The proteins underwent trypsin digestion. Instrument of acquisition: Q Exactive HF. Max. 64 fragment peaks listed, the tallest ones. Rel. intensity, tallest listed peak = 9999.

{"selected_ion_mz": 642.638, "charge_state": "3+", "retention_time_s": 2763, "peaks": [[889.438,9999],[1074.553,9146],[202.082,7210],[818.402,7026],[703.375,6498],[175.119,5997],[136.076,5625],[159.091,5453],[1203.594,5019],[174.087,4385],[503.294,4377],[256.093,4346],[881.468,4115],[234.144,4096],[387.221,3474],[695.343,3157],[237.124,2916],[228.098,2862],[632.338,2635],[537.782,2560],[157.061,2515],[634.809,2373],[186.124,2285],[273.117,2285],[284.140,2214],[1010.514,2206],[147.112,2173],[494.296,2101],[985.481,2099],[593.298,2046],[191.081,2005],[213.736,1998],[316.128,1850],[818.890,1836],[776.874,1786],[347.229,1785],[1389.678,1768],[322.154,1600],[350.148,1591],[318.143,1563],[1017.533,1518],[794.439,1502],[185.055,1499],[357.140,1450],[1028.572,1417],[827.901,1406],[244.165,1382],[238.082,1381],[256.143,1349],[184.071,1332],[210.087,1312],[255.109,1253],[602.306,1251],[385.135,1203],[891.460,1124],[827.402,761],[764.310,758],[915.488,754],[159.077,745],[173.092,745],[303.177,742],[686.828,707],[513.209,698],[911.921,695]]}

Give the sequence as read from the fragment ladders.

From precursor m/z 642.638 and charge 3+, the neutral mass comes to 1924.892 Da.

We read the y series from the C-terminus, starting from water plus a proton (19.018):
y1 175.119: +156.101 = R
y2 303.177: +128.058 = Q
y4 503.294: +200.117 = a gap (could be L/I + S, or T + V, in either order)
y5 632.338: +129.044 = E
y6 703.375: +71.037 = A
y7 818.402: +115.027 = D
y8 889.438: +71.036 = A
y9 1017.533: +128.095 = K
y10 1074.553: +57.020 = G
y11 1203.594: +129.041 = E
y12 1389.678: +186.084 = W
MH+ minus the last y ion: 536.22 = a gap of unknown composition

The b series goes from the N-terminus, and its starting value is a proton (1.007):
b2 202.082: +201.075 = a gap (could be N + S, in either order)
b3 273.117: +71.035 = A

Between the cleavages of b 273.117 and y 1389.678, by the precursor mass: 264.11 = a gap (could be T + Y, in either order)

Sequence with mass gaps: [201.075]A[264.11]WEGKADAE[200.117]QR.

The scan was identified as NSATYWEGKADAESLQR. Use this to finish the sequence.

- NS: calculated 201.075, observed 201.075
- TY: calculated 264.111, observed 264.11
- SL: calculated 200.116, observed 200.117
Whole peptide: calculated 1924.892 Da, measured 1924.892.

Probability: 99%
Peak annotations: 175.12: y1, 303.18: y2, 503.29: y4, 632.34: y5, 703.38: y6, 818.40: y7, 889.44: y8, 1017.53: y9, 1074.55: y10, 537.78: y10++, 1203.59: y11, 602.31: y11++, 1389.68: y12, 695.34: y12++, 776.87: y13++, 827.40: y14++, 202.08: b2, 273.12: b3, 593.30: y11-H2O++, 686.83: y12-NH3++, 818.89: y14-NH3++, 184.07: b2-H2O, 185.06: b2-NH3, 255.11: b3-H2O, 256.09: b3-NH3, 357.14: b4-NH3, 174.09: a2, 159.08: internal-SA, 173.09: internal-AT, 186.12: internal-GK, 316.13: internal-WE, 322.15: internal-YW-CO, 350.15: internal-YW, 136.08: immonium Y, 159.09: immonium W, 827.90: y14++ M+1